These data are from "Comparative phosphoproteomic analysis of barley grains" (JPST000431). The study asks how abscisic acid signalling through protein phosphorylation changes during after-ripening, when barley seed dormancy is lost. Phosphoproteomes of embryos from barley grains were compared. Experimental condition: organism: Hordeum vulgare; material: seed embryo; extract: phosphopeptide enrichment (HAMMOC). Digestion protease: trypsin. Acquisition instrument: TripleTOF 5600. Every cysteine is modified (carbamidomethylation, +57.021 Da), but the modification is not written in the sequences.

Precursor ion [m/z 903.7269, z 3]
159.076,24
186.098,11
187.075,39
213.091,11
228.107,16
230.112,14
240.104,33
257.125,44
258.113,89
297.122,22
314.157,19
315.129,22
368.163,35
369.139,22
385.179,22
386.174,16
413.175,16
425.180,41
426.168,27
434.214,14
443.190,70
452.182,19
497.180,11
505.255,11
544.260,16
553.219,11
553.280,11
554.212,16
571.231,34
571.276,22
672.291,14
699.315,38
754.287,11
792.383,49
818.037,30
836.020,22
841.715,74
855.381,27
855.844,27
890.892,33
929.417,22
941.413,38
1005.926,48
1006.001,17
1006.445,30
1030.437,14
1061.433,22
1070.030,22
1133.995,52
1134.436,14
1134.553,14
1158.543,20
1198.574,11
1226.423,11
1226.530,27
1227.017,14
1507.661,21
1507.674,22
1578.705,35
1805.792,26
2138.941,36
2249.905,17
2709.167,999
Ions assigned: y5 (505.255) | y8 (792.383) | y9 (929.417) | y11^2 (544.260) | y12 (1158.543) | y15 (1507.661) | y16 (1578.705) | y17^2 (855.381) | y18^2 (890.892) | y19^2 (941.413) | y20^2 (1005.926) | y21 (2138.941) | y22^2 (1133.995) | y24^2 (1226.530) | b2 (187.075) | b3 (258.113) | b4 (315.129) | b5 (443.190) | b7 (699.315) | b4-H2O (297.122) | b5-H2O (425.180) | b5-NH3 (426.168) | b6-NH3 (554.212) | a2 (159.076) | a3 (230.112) | precursor (2709.167) | internal-AGQ (257.125)
Best candidate: DAAGQQQQ(+0.98)TAMAGEYAGTHGTEATGEK
Estimated probability: 0.80
Could also be: DAAGQQQ(+0.98)QTAMAGEYAGTHGTEATGEK, probability 0.10; DAAGQQ(+0.98)QQTAMAGEYAGTHGTEATGEK, probability 0.05